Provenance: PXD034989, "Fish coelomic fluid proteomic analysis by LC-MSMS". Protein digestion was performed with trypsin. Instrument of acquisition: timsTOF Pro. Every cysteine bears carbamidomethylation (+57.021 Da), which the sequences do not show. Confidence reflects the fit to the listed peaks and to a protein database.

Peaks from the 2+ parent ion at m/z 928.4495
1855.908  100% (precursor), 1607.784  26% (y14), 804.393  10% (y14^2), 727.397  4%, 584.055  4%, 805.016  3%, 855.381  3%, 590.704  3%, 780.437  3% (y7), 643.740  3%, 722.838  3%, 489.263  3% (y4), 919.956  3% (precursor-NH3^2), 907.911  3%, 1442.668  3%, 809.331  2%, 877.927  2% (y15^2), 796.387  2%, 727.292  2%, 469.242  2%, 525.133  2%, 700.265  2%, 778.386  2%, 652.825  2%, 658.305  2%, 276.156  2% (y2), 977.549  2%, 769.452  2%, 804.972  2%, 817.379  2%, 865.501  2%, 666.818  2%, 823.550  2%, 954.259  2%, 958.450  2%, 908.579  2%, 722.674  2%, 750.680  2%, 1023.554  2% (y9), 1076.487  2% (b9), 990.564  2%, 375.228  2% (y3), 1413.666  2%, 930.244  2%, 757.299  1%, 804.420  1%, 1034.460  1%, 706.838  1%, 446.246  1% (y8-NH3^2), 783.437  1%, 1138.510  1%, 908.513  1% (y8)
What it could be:
1. TFPVCNNDKPPPNVEK [99%]
PTMs: only the fixed ones | Elemental formula: C81H126N22O26S | Precursor error: -4.8 ppm | Bond coverage: 8 of 15 | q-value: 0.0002 | Order taken from the database: P3-N7, E15-K16